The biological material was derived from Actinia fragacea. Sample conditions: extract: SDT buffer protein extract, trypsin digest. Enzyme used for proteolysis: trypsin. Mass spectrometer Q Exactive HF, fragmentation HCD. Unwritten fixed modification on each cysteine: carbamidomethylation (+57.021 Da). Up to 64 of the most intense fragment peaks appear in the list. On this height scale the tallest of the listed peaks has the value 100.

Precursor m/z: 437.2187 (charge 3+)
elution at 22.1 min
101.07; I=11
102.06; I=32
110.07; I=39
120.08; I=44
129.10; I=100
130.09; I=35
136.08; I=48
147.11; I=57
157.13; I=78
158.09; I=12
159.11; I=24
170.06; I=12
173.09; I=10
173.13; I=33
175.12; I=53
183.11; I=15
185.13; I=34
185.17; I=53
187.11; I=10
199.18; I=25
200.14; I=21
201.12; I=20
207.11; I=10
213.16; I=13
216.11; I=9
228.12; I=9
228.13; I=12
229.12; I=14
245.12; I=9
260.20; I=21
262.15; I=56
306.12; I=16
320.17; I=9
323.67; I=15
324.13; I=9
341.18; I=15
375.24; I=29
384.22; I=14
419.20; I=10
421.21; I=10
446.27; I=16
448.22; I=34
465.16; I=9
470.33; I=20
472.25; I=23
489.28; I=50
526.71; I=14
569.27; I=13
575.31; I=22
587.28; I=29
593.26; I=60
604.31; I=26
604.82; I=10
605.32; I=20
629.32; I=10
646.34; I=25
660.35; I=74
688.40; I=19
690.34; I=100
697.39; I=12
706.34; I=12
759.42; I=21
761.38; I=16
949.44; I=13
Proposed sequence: KYEGDLDNLSR [0.99]
Modifications: none; Calculated mass: 1308.6310 Da; Mass error: +2.5 ppm; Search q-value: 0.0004
Annotated peaks: immonium E at 102.06, immonium Y at 136.08, y1-NH3 at 158.09, y1 at 175.12, y2-NH3 at 245.12, y2 at 262.15, y3 at 375.24, b3 at 421.21, internal YEGD at 465.16, y4-NH3 at 472.25, y4 at 489.28, y5-NH3 at 587.28, b5 at 593.26, y5 at 604.31, b6 at 706.34